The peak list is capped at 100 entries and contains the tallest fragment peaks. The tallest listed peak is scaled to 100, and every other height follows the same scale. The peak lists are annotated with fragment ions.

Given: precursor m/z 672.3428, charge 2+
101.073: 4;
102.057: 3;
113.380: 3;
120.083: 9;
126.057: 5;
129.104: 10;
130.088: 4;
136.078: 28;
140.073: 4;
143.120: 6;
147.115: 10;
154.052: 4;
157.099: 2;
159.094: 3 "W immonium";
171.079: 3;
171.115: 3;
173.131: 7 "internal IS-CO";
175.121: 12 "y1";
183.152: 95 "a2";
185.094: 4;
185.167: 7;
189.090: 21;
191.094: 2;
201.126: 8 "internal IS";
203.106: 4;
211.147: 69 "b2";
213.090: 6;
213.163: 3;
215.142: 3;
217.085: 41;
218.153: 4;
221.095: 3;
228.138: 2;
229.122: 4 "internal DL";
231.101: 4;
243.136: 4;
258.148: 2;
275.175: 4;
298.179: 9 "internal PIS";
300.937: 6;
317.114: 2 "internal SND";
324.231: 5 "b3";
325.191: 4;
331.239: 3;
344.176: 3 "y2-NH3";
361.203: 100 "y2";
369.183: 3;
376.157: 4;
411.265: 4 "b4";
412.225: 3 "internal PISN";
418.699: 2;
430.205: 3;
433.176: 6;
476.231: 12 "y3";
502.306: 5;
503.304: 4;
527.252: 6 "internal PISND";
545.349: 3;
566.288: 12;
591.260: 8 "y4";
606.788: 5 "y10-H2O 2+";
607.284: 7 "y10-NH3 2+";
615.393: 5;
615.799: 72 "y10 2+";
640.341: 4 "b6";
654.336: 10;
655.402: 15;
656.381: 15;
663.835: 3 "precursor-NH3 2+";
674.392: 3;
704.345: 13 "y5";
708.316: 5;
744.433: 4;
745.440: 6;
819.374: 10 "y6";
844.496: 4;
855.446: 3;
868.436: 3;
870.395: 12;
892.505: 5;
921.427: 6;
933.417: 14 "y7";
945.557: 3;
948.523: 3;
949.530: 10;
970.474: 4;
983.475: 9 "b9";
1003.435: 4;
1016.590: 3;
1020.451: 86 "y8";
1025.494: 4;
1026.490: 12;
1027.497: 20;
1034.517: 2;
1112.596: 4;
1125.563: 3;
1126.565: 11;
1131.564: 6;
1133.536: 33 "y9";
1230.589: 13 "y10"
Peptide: IPISNDLDDWR (prob. 99%)
PTMs: none | Elemental formula: C59H90N16O20 | Monoisotopic mass: 1342.6517 Da | Precursor neutral mass: 1342.671 Da
Probably co-isolated: ETYGFEINLQK, charge 2, m/z 671.35; its peaks: 147.12 [y1] | 231.10 [b2] | 275.18 [y2] | 502.31 [y4] | 615.39 [y5] | 744.43 [y6] | 948.52 [y8]

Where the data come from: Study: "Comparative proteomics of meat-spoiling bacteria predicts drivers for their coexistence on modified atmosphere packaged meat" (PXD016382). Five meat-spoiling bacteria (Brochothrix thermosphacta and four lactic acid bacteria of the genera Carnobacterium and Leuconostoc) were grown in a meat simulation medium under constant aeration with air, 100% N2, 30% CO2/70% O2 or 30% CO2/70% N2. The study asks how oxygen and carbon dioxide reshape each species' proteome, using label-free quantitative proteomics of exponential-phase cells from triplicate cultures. Enzyme: trypsin. The mass spectrometer used was Q Exactive HF-X, with HCD as the fragmentation method.